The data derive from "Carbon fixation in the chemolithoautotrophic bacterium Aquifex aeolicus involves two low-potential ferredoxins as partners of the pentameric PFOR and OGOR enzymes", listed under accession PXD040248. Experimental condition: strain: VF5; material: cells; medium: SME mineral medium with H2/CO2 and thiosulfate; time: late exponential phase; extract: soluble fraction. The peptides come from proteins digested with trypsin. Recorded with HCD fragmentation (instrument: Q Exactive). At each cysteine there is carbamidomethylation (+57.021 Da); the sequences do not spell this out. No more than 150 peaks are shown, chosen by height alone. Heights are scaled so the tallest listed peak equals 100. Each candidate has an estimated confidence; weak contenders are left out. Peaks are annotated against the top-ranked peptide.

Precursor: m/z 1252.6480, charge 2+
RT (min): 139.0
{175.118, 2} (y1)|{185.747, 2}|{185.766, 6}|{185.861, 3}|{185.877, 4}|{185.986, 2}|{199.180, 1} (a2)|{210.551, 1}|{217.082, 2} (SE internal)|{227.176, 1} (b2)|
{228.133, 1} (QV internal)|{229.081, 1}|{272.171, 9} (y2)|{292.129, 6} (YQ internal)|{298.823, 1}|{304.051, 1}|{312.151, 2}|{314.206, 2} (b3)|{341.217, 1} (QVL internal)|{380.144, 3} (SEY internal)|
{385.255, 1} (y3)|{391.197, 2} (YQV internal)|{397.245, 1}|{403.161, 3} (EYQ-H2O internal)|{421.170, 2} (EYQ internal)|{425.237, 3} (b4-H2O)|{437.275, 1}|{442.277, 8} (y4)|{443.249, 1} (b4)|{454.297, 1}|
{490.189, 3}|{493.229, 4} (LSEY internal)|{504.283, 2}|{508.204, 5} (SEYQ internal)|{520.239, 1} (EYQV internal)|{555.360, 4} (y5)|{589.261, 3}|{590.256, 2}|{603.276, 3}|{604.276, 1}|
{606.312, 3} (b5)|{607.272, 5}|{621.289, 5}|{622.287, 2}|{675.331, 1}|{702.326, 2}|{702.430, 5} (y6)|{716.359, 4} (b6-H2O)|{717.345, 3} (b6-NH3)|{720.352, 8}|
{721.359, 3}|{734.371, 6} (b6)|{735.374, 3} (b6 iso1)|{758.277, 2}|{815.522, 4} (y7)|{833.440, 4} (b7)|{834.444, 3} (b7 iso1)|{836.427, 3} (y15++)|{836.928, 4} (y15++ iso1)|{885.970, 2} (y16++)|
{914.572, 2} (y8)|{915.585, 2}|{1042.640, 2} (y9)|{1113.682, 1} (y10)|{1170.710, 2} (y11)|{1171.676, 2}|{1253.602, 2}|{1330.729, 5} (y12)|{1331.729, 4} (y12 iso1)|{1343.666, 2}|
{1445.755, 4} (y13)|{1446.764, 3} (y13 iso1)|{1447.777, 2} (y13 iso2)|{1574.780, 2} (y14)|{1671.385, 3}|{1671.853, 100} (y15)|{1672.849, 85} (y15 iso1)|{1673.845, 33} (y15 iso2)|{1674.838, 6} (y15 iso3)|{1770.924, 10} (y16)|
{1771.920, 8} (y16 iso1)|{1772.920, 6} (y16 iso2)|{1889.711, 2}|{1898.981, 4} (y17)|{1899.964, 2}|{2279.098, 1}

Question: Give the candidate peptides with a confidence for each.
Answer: ILSEYQVPEDCGAQVLFLGIPR
Match probability: 0.99